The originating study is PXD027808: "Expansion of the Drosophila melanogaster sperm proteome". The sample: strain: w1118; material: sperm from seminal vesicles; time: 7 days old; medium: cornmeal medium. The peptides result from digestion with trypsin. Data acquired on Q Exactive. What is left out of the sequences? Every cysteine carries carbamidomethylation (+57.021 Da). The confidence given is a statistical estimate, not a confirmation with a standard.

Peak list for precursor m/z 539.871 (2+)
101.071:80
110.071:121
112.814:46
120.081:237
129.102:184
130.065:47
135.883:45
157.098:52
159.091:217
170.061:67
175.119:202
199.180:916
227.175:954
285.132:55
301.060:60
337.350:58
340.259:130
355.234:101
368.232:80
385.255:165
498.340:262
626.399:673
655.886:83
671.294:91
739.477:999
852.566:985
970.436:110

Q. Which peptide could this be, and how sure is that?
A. LLILQLPLR (0.99)

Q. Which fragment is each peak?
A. 739.477 [y6+], 852.566 [y7+], 227.175 [b2+], 199.180 [a2+], 626.399 [y5+], 498.340 [y4+], 175.119 [y1+], 385.255 [y3+], 340.259 [b3+], 355.234 [int ILQ], 368.232 [y3-NH3+], 101.071 [immonium Q]

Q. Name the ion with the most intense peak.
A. That's y6+ at m/z 739.477, in other words the last 6 residues (LQLPLR), charge 1+.

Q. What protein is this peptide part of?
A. Dynein heavy chain at 62B (Dhc62B, Q7KVA7), residues 185 to 193.

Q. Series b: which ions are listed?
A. b2 and b3.

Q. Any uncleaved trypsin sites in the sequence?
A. Missed cleavages: none.